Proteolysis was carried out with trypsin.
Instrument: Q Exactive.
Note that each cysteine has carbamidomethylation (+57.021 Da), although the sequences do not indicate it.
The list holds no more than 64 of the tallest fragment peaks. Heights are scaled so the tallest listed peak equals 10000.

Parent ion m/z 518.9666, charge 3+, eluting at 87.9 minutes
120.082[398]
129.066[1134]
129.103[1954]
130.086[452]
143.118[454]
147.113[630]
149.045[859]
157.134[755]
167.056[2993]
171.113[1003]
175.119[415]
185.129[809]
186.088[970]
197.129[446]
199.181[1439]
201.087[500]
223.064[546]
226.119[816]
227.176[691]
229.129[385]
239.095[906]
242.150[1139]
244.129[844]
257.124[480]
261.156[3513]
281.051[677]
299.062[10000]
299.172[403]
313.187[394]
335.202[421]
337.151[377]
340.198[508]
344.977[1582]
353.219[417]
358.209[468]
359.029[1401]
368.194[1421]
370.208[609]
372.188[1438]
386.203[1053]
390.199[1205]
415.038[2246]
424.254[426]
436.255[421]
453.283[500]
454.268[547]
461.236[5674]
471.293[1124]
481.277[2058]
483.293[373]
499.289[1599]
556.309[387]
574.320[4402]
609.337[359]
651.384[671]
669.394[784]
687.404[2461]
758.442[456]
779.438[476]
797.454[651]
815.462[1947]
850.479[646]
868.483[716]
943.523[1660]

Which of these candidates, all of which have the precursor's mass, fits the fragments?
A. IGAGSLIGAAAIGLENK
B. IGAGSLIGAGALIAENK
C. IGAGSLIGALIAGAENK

Answer: B, IGAGSLIGAGALIAENK.

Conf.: 0.99
Explained peaks: internal GA at 129.066, y1-18 at 129.103, y1-17 at 130.086, a2 at 143.118, y1 at 147.113, internal AL-28 at 157.134, b2 at 171.113, internal AL at 185.129, internal GAG at 186.088, internal LI-28 at 199.181, internal AE at 201.087, internal LI at 227.176, b3 at 242.150, y2-17 at 244.129, internal GAGA at 257.124, y2 at 261.156, b4 at 299.172, internal AGAL at 313.187, y6-18^2+ at 335.202, a5 at 358.209, b5-18 at 368.194, y3-18 at 372.188, b5 at 386.203, y3 at 390.199, y4 at 461.236, a6 at 471.293, b6-18 at 481.277, b6 at 499.289, y5-18 at 556.309, y5 at 574.320, b8-18 at 651.384, b8 at 669.394, y6 at 687.404, y7 at 758.442, b10-18 at 779.438, b10 at 797.454, y8 at 815.462, b11-18 at 850.479, b11 at 868.483, y10 at 943.523